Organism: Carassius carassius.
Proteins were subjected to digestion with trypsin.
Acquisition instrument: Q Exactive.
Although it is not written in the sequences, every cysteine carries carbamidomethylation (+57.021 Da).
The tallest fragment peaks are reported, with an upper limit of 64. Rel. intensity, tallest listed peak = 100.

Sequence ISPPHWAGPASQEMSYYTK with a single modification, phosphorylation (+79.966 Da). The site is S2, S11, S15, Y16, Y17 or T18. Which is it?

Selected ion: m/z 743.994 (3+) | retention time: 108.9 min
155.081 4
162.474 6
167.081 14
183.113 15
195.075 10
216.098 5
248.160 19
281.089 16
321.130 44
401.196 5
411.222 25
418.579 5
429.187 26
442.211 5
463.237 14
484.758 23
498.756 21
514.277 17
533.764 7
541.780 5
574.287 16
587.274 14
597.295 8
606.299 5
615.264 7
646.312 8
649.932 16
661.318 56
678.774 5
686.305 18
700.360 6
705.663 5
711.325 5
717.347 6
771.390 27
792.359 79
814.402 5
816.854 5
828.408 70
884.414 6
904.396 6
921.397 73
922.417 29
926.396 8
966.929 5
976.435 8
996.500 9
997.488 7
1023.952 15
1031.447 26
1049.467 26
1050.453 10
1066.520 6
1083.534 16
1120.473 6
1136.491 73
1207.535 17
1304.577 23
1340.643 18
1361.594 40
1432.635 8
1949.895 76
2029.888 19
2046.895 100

The ion evidence from y9 at 1136.491, y12 at 1361.594 and y17 at 1949.895 matches a modified S2 and not a modification on S11. A modification at S2 accounts for y6 at 792.359, y7 at 921.397 and y17 at 1949.895, whereas one at S15 does not. Checked against y6 at 792.359, y7 at 921.397 and y17 at 1949.895: S2 fits, no fit for Y16. Modification site S2, peptide IS[Phospho]PPHWAGPASQEMSYYTK.

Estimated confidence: very high, 99%
Fragment annotation:
248.160  y2
411.222  y3
574.287  y4
661.318  y5
792.359  y6
921.397  y7
1049.467  y8
1136.491  y9
1207.535  y10
1304.577  y11
1361.594  y12
1432.635  y13
1949.895  y17
281.089  b2
926.396  b8
1031.447  y8-18
966.929  y17-17^2+
183.113  b2-98
514.277  b5-98
700.360  b6-98
771.390  b7-98
828.408  b8-98
463.237  b9-98^2+
996.500  b10-98
498.756  b10-98^2+
1083.534  b11-98
606.299  b12-98^2+
1340.643  b13-98
711.325  p-98^3+
155.081  GP internal
216.098  SQ internal
646.312  PPHWAG internal